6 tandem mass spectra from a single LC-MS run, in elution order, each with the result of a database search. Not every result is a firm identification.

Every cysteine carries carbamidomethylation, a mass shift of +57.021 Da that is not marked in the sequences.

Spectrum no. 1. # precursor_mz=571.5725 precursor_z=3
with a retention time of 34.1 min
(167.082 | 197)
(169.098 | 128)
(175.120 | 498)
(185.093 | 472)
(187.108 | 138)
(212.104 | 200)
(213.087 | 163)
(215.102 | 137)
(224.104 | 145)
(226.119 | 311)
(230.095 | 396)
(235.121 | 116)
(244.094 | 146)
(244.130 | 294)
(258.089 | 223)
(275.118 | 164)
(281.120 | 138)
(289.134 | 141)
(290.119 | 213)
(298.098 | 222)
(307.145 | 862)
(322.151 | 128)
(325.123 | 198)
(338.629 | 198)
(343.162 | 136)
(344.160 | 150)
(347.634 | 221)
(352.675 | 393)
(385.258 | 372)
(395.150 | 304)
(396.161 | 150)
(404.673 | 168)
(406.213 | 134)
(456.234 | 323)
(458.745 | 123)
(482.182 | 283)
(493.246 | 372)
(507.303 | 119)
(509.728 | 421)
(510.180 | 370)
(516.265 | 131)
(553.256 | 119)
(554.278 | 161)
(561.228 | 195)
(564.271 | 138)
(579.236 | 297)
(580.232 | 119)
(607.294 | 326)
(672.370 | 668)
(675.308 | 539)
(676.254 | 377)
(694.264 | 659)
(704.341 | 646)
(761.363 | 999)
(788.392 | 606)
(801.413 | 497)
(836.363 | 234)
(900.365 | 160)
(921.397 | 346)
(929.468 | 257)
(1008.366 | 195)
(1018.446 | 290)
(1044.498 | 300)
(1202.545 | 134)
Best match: DPCHPSPCGPNSVCK with an M+1 precursor - confident
Calculated mass: 1710.6912 Da
Intensity explained: 55%
Cleavages seen: 10 of 14
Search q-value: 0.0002
Protein: Dumpy (692894, A0A8R2QU45)
Assignments: 307.15 (y2), 406.21 (y3), 493.25 (y4), 607.29 (y5), 704.34 (y6), 352.68 (y6^2), 761.36 (y7), 921.40 (y8), 1018.45 (y9), 509.73 (y9^2), 1202.55 (y11), 213.09 (b2), 510.18 (b4), 694.26 (b6), 347.63 (b6^2), 396.16 (b7^2), 1008.37 (b9), 289.13 (y2-H2O), 290.12 (y2-NH3), 344.16 (y6-NH3^2), 676.25 (b6-H2O), 338.63 (b6-H2O^2), 185.09 (a2), 482.18 (a4), 169.10 (int SV-H2O), 187.11 (int SV), 212.10 (int PN), 235.12 (int HP), 298.10 (int CH), 322.15 (int HPS), 395.15 (int PCH), 579.24 (int PCHPS)

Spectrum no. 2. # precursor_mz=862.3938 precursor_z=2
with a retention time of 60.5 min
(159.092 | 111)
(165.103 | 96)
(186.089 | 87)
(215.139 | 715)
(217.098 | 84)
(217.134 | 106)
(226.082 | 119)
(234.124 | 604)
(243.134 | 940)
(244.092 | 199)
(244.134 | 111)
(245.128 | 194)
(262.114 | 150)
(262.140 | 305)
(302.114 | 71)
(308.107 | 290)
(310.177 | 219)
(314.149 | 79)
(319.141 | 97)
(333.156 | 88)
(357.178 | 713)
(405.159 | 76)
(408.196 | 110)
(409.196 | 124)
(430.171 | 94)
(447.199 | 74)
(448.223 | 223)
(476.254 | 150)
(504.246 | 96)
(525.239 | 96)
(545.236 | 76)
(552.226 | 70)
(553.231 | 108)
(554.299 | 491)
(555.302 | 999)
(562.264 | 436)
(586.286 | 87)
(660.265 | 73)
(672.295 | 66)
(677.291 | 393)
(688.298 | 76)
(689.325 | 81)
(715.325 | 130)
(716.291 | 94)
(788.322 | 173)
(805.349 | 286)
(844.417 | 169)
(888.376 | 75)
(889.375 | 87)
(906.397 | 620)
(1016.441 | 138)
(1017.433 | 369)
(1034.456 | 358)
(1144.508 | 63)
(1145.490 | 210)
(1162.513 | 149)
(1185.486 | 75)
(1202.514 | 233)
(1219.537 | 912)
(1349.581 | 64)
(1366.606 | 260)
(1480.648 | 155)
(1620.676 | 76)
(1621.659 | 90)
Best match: LENFGQQTQDNWDK with an M+1 precursor - confident
Calculated mass: 1721.7645 Da
Intensity explained: 65%
Cleavages seen: 11 of 13
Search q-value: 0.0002
Protein: Uncharacterized protein (A0A8R2M5H8)
Assignments: 262.14 (y2), 448.22 (y3), 562.26 (y4), 677.29 (y5), 805.35 (y6), 906.40 (y7), 1034.46 (y8), 1162.51 (y9), 1219.54 (y10), 1366.61 (y11), 1480.65 (y12), 243.13 (b2), 357.18 (b3), 504.25 (b4), 689.33 (b6), 545.24 (y4-NH3), 660.27 (y5-NH3), 788.32 (y6-NH3), 889.38 (y7-NH3), 1016.44 (y8-H2O), 1017.43 (y8-NH3), 1145.49 (y9-NH3), 1202.51 (y10-NH3), 1349.58 (y11-NH3), 672.30 (b6-NH3), 215.14 (a2), 476.25 (a4), 186.09 (int GQ), 226.08 (int EN-H2O), 244.09 (int EN), 302.11 (int WD), 314.15 (int GQQ), 319.14 (int NFG), 333.16 (int FGQ), 447.20 (int NFGQ), 159.09 (imm(W))

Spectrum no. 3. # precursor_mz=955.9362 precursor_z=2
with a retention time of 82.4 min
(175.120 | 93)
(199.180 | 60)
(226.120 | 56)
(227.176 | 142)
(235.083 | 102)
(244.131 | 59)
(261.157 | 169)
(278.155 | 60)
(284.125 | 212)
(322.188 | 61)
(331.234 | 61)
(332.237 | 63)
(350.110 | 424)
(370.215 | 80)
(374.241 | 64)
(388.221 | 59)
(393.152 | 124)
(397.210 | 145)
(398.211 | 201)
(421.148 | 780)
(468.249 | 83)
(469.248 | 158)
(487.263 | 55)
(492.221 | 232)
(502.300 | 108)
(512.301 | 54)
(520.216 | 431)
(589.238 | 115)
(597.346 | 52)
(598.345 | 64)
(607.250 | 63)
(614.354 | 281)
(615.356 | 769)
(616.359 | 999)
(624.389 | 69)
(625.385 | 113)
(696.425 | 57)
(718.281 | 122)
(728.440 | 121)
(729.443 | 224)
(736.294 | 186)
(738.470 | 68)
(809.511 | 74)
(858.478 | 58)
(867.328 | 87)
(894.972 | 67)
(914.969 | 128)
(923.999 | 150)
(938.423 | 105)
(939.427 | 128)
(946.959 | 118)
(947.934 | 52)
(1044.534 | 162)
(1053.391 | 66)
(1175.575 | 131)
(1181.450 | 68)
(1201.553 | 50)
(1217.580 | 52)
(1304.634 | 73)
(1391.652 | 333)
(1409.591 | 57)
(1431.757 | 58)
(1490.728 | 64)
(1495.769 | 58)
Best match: HN(-17.03)DAVSEMGEQLDQLNK - leaning
Assignments: 261.16 (y2), 374.24 (y3), 502.30 (y4), 858.48 (y7), 1044.53 (y9), 1175.58 (y10), 1391.65 (y12), 1490.73 (y13), 235.08 (b2), 350.11 (b3), 421.15 (b4), 520.22 (b5), 607.25 (b6), 736.29 (b7), 867.33 (b8), 1053.39 (b10), 1181.45 (b11), 244.13 (y2-NH3), 589.24 (b6-H2O), 718.28 (b7-H2O), 393.15 (a4), 492.22 (a5)

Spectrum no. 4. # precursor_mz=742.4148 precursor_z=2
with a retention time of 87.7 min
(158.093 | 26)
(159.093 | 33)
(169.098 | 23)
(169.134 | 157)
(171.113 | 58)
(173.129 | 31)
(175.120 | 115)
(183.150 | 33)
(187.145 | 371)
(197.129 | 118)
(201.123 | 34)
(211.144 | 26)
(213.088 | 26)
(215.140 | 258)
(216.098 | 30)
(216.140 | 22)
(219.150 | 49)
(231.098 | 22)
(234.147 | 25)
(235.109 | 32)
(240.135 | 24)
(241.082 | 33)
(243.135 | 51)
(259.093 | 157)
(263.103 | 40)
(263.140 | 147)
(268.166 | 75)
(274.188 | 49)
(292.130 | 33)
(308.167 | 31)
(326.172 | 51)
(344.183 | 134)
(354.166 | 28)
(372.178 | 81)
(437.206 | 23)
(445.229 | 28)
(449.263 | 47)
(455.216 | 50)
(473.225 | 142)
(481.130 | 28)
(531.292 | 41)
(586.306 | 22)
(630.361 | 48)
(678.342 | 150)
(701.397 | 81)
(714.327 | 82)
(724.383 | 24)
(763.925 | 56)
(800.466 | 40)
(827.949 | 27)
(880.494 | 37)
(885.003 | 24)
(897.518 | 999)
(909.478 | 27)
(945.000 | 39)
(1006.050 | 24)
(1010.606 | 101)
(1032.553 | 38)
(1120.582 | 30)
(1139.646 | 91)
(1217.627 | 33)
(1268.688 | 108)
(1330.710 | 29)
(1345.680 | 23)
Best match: TLEELPVAVQEVR with an M+1 precursor - confident
Calculated mass: 1481.8090 Da
Intensity explained: 72%
Cleavages seen: 10 of 12
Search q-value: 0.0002
Protein: Nuclear pore complex protein Nup205 (A0A8R2M2J1)
Assignments: 175.12 (y1), 274.19 (y2), 531.29 (y4), 630.36 (y5), 701.40 (y6), 800.47 (y7), 897.52 (y8), 449.26 (y8^2), 1010.61 (y9), 1139.65 (y10), 1268.69 (y11), 215.14 (b2), 344.18 (b3), 473.23 (b4), 586.31 (b5), 158.09 (y1-NH3), 880.49 (y8-NH3), 197.13 (b2-H2O), 326.17 (b3-H2O), 455.22 (b4-H2O), 187.15 (a2), 445.23 (a4), 171.11 (int VA), 183.15 (int LP-CO), 211.14 (int LP), 231.10 (int EE-CO), 241.08 (int EE-H2O), 243.14 (int LE), 259.09 (int EE), 268.17 (int PVA), 354.17 (int LEE-H2O), 372.18 (int LEE)

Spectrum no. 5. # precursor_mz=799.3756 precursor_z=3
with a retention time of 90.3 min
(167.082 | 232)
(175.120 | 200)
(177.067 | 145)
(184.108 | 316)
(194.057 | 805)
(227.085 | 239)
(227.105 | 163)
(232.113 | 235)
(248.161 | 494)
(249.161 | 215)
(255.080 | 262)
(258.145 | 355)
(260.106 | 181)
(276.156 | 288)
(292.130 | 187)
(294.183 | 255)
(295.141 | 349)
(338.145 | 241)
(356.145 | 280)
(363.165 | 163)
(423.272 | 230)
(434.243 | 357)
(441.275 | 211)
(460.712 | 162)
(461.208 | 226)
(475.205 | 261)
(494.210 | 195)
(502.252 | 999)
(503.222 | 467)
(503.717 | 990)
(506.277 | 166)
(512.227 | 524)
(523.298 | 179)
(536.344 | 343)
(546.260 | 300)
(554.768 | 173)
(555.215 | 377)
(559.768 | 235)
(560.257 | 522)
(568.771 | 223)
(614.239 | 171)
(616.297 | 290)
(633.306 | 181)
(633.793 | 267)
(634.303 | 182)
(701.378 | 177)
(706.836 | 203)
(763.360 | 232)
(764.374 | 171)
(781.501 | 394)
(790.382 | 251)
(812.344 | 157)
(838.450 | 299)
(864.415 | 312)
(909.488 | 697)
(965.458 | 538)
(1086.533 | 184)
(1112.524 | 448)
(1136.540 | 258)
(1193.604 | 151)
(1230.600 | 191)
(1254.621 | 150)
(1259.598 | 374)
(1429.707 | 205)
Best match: QMFHSPTHGLFFTTFNPEEK with an M+1 precursor - confident
Calculated mass: 2394.1103 Da
Intensity explained: 50%
Cleavages seen: 11 of 19
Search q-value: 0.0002
Protein: Ommochrome-binding protein-like (101745375, A0A8R1WGK6)
Assignments: 276.16 (y2), 502.25 (y4), 616.30 (y5), 763.36 (y6), 864.42 (y7), 965.46 (y8), 1112.52 (y9), 1259.60 (y10), 1429.71 (y12), 260.11 (b2), 512.23 (b9^2), 1136.54 (b10), 568.77 (b10^2), 258.15 (y2-H2O), 614.24 (b5-NH3), 356.15 (b6-NH3^2), 812.34 (b7-NH3), 475.21 (b8-NH3^2), 503.22 (b9-H2O^2), 503.72 (b9-NH3^2), 559.77 (b10-H2O^2), 560.26 (b10-NH3^2), 633.31 (b11-H2O^2), 633.79 (b11-NH3^2), 706.84 (b12-H2O^2), 232.11 (a2), 227.11 (int PE), 363.17 (int TFN), 506.28 (int PTHGL)

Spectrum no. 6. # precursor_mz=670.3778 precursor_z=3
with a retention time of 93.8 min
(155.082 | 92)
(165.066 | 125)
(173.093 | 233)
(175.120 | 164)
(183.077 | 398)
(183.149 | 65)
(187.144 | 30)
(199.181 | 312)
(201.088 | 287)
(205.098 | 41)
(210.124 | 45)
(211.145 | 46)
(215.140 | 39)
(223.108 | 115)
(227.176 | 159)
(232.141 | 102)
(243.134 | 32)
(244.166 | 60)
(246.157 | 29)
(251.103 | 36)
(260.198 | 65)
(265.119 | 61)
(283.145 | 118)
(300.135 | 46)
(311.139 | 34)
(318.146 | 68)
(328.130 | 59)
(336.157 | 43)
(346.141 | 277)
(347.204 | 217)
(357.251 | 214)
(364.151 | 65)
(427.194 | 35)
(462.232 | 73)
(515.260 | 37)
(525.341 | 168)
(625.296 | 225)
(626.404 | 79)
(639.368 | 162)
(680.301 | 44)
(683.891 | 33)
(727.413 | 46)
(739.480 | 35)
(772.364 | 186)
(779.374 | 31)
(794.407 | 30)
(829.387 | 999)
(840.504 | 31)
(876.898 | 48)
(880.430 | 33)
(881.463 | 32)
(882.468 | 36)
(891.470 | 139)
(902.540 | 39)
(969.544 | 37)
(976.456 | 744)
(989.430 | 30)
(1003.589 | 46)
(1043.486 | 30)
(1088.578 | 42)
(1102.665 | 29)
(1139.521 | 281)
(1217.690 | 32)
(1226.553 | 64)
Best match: LLLEANHDVTYLTPAPLK with an M+1 precursor - confident
Calculated mass: 2007.1041 Da
Intensity explained: 17%
Cleavages seen: 9 of 17
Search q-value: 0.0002
Assignments: 260.20 (y2), 357.25 (y3), 525.34 (y5), 739.48 (y7), 902.54 (y8), 1003.59 (y9), 1102.67 (y10), 1217.69 (y11), 891.47 (y16^2), 227.18 (b2), 882.47 (y16-H2O^2), 1088.58 (b10-H2O), 199.18 (a2)

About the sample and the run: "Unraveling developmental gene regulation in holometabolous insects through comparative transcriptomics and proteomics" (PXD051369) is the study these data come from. Origin (species): Bombyx mori. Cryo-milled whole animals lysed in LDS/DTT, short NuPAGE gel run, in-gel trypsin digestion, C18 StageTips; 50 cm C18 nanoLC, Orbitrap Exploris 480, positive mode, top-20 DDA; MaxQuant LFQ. Experimental condition: material: whole animal; time: pupa, day 3 post-pupation; stage: pupa. Proteolytic enzyme: trypsin. Spectra were recorded on Orbitrap Exploris 480 using HCD fragmentation.